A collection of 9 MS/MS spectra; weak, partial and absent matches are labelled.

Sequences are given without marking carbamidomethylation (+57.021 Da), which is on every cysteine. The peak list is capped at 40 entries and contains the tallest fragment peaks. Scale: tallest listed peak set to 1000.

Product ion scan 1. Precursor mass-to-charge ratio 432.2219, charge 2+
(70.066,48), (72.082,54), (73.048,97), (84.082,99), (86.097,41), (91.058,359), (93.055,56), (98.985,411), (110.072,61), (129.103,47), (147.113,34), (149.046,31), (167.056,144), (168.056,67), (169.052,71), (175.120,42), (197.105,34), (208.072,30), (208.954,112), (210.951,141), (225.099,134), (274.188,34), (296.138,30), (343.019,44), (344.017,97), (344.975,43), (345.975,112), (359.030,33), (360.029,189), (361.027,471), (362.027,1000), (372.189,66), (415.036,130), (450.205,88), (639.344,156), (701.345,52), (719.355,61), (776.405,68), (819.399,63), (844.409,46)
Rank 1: unknown

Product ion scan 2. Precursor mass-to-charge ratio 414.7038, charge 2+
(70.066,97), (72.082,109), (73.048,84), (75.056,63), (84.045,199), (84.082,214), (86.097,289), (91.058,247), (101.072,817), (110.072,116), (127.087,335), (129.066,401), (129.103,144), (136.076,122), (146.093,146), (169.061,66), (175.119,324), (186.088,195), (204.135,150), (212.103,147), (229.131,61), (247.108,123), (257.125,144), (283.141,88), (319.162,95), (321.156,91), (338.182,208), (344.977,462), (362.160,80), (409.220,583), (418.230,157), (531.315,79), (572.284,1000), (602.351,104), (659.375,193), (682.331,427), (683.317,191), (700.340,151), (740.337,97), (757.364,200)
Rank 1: AGQYAYR
P(correct): 0.98
Theoretical neutral mass: 827.3926 Da
Mass error: +0.5 ppm
Backbone bonds with an ion: 6 of 6
Taxon: Enterobacter cloacae
Order taken from the database: none
Peak identities: y1 (175.119) | y2 (338.182) | y3 (409.220) | y4 (572.284) | y5 (700.340) | y6 (757.364) | b2 (129.066) | b3 (257.125) | y2-NH3 (321.156) | y5-NH3 (683.317) | y6-NH3 (740.337) | a2 (101.072) | a3 (229.131) | internal-GQ (186.088) | Imm-Q-NH3 (84.045) | Imm-Y (136.076)

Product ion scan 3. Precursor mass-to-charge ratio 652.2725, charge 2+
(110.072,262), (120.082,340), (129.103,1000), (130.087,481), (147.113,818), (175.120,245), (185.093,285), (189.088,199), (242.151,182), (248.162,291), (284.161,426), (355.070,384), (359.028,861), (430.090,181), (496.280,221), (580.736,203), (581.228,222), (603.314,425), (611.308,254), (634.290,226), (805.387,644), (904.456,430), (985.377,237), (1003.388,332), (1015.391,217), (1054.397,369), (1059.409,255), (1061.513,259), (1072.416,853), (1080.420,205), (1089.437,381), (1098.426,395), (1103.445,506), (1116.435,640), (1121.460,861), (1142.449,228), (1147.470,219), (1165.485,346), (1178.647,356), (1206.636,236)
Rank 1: no peptide assigned

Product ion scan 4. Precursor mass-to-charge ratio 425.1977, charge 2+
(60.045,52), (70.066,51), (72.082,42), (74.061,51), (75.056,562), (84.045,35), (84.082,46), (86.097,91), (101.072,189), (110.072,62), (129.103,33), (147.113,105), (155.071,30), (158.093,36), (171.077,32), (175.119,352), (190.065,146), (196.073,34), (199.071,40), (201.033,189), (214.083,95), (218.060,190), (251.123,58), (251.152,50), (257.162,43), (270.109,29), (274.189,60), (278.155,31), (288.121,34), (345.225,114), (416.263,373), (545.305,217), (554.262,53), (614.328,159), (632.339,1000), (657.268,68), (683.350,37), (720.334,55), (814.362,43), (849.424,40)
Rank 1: GCSEAAVR
P(correct): 0.99
Theoretical neutral mass: 848.3811 Da
Mass error: -0.2 ppm
Backbone bonds with an ion: 6 of 7
Taxon: Enterobacter cloacae
Order taken from the database: G1-C2
Peak identities: y1 (175.119) | y2 (274.189) | y3 (345.225) | y4 (416.263) | y5 (545.305) | y6 (632.339) | b2 (218.060) | y1-NH3 (158.093) | y2-NH3 (257.162) | y6-H2O (614.328) | b7-H2O (657.268) | a2 (190.065) | internal-SEA-H2O (270.109) | internal-SEA (288.121) | Imm-S (60.045) | Imm-V (72.082) | Imm-E-H2O (84.045)

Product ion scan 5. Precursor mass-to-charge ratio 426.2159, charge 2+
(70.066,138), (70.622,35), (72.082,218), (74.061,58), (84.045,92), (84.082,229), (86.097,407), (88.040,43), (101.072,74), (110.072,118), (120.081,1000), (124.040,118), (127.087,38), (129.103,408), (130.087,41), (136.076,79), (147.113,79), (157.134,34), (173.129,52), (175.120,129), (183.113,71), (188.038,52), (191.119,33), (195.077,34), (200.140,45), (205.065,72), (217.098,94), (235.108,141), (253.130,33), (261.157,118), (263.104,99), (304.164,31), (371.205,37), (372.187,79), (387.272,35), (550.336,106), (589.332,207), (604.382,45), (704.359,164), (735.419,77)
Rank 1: FDSLQNK
P(correct): 0.75
Peak identities: y1 (147.113) | y2 (261.157) | y5 (589.332) | y6 (704.359) | b2 (263.104) | y1-H2O (129.103) | y1-NH3 (130.087) | y3-H2O (371.205) | y3-NH3 (372.187) | a2 (235.108) | Imm-Q-NH3 (84.045) | Imm-K-NH3 (84.082) | Imm-L/I (86.097) | Imm-D (88.040) | Imm-Q (101.072) | Imm-F (120.081)

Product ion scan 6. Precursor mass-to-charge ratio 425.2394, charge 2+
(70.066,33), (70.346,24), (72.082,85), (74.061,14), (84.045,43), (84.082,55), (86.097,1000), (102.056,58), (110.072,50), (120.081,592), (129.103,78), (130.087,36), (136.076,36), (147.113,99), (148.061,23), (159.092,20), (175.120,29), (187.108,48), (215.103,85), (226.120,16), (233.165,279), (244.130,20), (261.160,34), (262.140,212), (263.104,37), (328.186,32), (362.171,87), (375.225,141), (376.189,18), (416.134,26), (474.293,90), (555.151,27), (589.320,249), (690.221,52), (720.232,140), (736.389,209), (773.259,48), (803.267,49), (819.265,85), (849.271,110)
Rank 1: LFDVLDK
P(correct): 0.95
Theoretical neutral mass: 848.4644 Da
Mass error: -0.1 ppm
Backbone bonds with an ion: 6 of 6
Order taken from the database: none
Peak identities: y1 (147.113) | y2 (262.140) | y3 (375.225) | y4 (474.293) | y5 (589.320) | y6 (736.389) | b2 (261.160) | b3 (376.189) | y1-H2O (129.103) | y1-NH3 (130.087) | y2-H2O (244.130) | a2 (233.165) | internal-DV-CO (187.108) | internal-DV (215.103) | internal-FD (263.104) | internal-DVL (328.186) | internal-FDV (362.171) | Imm-V (72.082) | Imm-K-NH3 (84.082) | Imm-L/I (86.097) | Imm-F (120.081)

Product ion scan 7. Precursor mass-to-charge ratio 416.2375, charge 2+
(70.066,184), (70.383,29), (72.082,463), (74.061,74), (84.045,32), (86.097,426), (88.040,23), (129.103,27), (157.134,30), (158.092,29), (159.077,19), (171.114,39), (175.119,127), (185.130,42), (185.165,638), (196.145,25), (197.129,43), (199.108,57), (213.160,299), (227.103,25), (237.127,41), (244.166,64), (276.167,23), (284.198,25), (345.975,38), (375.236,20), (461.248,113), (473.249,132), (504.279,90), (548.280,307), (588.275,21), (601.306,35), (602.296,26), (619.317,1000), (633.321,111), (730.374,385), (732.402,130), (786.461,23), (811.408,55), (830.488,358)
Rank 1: VLASGTGAR
P(correct): 0.90
Theoretical neutral mass: 830.4610 Da
Mass error: -0.7 ppm
Backbone bonds with an ion: 5 of 8
Order taken from the database: G5-A8
Peak identities: y1 (175.119) | y5 (461.248) | y6 (548.280) | y7 (619.317) | y8 (732.402) | b2 (213.160) | b3 (284.198) | y1-NH3 (158.092) | y7-H2O (601.306) | y7-NH3 (602.296) | a2 (185.165) | internal-LA-CO (157.134) | internal-AS (159.077) | internal-LA (185.130) | Imm-V (72.082) | Imm-T (74.061) | Imm-L/I (86.097)

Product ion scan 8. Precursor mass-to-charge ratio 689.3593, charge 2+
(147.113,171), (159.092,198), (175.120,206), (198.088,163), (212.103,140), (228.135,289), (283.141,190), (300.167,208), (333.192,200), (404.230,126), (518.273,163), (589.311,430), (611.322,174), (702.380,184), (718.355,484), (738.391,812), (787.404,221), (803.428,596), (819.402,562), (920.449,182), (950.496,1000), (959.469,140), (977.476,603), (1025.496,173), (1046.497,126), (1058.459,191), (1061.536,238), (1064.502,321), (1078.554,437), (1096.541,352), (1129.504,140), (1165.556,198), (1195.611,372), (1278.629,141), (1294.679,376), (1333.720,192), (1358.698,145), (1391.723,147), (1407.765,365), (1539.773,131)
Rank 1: none found

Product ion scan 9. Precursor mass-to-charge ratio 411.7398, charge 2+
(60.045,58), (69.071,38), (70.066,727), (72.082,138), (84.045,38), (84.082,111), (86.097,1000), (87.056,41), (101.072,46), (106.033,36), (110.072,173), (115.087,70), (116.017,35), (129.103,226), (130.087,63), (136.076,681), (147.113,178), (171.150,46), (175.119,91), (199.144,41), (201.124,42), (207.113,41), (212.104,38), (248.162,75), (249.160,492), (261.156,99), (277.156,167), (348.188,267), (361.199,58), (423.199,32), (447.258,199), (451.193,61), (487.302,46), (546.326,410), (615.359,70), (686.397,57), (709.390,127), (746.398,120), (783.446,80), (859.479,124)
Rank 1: LYVVSNK
P(correct): 0.95
Theoretical neutral mass: 821.4647 Da
Mass error: +0.4 ppm
Backbone bonds with an ion: 6 of 6
Order taken from the database: none
Peak identities: y1 (147.113) | y2 (261.156) | y3 (348.188) | y4 (447.258) | y5 (546.326) | y6 (709.390) | b2 (277.156) | y1-H2O (129.103) | y1-NH3 (130.087) | a2 (249.160) | internal-VV-CO (171.150) | internal-VV (199.144) | Imm-S (60.045) | Imm-V (72.082) | Imm-K-NH3 (84.082) | Imm-L/I (86.097) | Imm-N (87.056) | Imm-Y (136.076)

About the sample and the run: Source organism: Enterobacter cloacae. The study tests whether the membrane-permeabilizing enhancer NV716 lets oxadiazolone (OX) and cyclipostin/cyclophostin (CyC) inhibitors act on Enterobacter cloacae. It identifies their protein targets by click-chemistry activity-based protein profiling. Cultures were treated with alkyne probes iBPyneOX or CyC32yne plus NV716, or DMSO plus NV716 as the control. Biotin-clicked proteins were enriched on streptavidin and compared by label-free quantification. The protease here was trypsin. MS/MS acquired on Q Exactive Plus. Charge deconvolution was applied to those fragments whose charge was readable.